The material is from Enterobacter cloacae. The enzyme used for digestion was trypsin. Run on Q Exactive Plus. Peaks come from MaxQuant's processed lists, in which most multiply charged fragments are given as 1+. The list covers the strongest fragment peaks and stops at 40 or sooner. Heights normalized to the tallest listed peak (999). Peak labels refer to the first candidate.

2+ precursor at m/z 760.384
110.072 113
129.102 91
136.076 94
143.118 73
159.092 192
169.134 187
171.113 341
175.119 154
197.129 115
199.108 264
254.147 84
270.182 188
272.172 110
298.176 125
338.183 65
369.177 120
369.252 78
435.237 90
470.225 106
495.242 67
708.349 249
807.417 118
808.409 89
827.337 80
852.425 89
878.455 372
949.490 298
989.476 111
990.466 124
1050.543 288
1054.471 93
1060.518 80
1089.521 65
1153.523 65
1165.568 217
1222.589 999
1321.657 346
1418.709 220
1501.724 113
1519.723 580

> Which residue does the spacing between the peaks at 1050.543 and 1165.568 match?
Gap 115.025: asparagine (N) with deamidation, residue mass 115.027.

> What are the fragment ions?
175.119,y1+
272.172,y2+
435.237,y3+
708.349,y5+
807.417,y6+
878.455,y7+
949.490,y8+
1050.543,y9+
1165.568,y10+
1222.589,y11+
1321.657,y12+
1418.709,y13+
199.108,b2+
298.176,b3+
470.225,b5+
171.113,a2+
270.182,a3+
169.134,internal PV-CO
197.129,internal PV
369.177,internal PVGN[Deamidated]
136.076,immonium Y

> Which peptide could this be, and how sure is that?
TPVGN[Deamidated]TAAVC[Carbamidomethyl]IYPR
ID confidence: very strong, 99%
Alternative assignments: none found

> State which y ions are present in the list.
y1, y2, y3, y5, y6, y7, y8, y9, y10, y11, y12 and y13.

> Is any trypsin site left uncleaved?
No missed sites.

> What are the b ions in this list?
b2, b3 and b5.

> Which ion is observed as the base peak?
You are looking at y11+ at m/z 1222.589, which corresponds to the last 11 residues (GNTAAVCIYPR), charge 1+.